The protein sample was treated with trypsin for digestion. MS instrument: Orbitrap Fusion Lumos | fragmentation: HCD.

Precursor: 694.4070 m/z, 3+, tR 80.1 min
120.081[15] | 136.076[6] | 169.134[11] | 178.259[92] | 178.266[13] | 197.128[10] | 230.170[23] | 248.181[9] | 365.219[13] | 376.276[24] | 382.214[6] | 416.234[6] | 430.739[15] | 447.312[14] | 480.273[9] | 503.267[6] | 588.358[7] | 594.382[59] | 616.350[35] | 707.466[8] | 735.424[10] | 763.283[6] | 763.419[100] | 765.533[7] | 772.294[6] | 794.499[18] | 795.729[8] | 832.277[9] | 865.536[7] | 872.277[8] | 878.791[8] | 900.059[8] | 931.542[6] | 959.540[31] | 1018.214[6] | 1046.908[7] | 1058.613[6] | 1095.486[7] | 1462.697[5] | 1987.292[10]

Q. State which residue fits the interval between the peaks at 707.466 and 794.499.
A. They sit 87.033 apart, and that matches serine (S) (residue mass 87.032).

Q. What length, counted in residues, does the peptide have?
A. Peptide length = 16 residues.

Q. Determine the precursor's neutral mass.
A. (m/z − 1.00728) × 3 = 2080.199 Da.

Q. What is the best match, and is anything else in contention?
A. [TMT6plex]-ADSLFPVVSAASIFAK[TMT6plex] (confidence 0.99)

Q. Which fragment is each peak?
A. {"Imm-F": 120.081, "internal PV-CO": 169.134, "internal PV": 197.128, "whole tag": 230.170, "y1": 376.276, "b2": 416.234, "y2": 447.312, "b3": 503.267, "a4": 588.358, "y3": 594.382, "b4": 616.350, "y4": 707.466, "a5": 735.424, "b5": 763.419, "y5": 794.499, "y6": 865.536, "a7": 931.542, "b7": 959.540, "b8": 1058.613}

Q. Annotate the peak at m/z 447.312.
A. m/z 447.312 is identified as y2, representing the last 2 residues (AK), charge 1+.

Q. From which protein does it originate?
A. Ribonuclease (Rnaseh2a, G3HCX0), residues 169 to 184.

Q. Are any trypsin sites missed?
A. No missed sites.

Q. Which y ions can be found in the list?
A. y1, y2, y3, y4, y5 and y6.